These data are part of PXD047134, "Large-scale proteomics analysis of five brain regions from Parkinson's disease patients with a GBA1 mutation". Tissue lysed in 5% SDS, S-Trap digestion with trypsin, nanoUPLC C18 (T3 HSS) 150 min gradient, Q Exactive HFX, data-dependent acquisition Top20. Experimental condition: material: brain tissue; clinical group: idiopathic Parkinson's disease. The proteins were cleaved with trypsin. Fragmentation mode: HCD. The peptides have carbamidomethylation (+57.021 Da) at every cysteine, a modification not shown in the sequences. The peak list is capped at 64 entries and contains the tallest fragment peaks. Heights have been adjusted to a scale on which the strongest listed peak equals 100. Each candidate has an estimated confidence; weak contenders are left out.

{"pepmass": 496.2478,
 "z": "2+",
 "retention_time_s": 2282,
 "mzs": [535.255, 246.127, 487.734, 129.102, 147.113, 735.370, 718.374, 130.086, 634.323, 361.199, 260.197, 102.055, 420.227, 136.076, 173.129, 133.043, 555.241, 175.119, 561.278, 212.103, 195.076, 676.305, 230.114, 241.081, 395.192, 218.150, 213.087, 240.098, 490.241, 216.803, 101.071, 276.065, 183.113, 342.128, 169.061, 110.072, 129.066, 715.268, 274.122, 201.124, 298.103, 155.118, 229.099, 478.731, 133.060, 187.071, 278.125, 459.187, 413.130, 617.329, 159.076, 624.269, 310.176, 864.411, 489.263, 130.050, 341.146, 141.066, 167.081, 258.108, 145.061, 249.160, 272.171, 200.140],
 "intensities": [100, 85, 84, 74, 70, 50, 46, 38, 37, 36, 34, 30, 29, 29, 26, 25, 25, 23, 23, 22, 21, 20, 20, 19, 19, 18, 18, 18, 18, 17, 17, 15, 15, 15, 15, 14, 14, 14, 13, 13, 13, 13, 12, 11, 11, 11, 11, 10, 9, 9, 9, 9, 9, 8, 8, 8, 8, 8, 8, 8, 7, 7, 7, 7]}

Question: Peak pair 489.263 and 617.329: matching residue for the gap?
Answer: The separation is 128.066, consistent with glutamine (Q) at residue mass 128.059.

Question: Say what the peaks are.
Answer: y_1 +K (147.113), y_2 +L (260.197), y_4 +ND (489.263), y_5 +Q (617.329), y_6 +T (718.374), b_2 +CL (274.122), y_1-H2O (129.102), y_1-NH3 (130.086), b_6-NH3 (715.268), a_1 (133.043), a_2 (246.127), precursor-NH3^2 (487.734), TQND internal (459.187), imm. Q (101.071)

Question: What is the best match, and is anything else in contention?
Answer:
- CLTQNDLK	very high

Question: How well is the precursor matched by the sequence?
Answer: The theoretical m/z is 496.2475, which gives an error of +0.6 ppm.

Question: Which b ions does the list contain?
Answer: b2.

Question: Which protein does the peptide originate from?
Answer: Rho-associated protein kinase 2 (ROCK2, O75116), residues 804 to 811.